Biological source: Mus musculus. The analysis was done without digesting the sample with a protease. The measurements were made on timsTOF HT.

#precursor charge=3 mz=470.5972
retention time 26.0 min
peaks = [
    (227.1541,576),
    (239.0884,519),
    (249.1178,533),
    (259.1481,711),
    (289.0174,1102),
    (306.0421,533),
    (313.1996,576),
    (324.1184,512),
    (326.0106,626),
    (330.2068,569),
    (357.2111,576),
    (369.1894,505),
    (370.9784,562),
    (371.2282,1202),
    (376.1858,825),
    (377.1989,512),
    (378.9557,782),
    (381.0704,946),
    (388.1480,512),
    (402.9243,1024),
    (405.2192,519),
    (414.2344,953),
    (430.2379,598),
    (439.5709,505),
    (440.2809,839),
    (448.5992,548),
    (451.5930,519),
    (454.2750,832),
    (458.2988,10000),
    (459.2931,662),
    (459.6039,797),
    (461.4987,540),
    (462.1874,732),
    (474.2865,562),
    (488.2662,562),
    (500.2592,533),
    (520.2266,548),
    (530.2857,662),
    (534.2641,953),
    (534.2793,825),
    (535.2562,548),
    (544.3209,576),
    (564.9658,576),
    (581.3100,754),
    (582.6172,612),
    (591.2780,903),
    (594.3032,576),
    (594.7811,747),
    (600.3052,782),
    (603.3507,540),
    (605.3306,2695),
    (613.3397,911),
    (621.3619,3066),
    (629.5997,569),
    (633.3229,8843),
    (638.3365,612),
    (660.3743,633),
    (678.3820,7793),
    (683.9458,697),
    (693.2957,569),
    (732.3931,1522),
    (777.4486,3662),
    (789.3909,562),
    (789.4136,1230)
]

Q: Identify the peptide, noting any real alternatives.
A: KEFEVVGYPTLK
Reliability: high, 99%
Next best: nothing close

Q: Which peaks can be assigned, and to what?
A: y4 458.2988 | y5 621.3619 | y6 678.3820 | y7 777.4486 | b3 405.2192 | b4 534.2641 | b5 633.3229 | b6 732.3931 | b7 789.4136 | y4-18 440.2809 | y5-18 603.3507 | y6-18 660.3743 | a5 605.3306 | FEV internal 376.1858

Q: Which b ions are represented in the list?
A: b3, b4, b5, b6 and b7.

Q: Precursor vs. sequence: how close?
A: The mass error is +6.8 ppm, as the calculated m/z is 470.5940.

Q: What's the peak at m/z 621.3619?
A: m/z 621.3619 corresponds to y5, i.e. the last 5 residues (YPTLK), charge 1+.

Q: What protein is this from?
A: Protein disulfide-isomerase A2 (Pdia2, D3Z6P0), residues 113 to 124.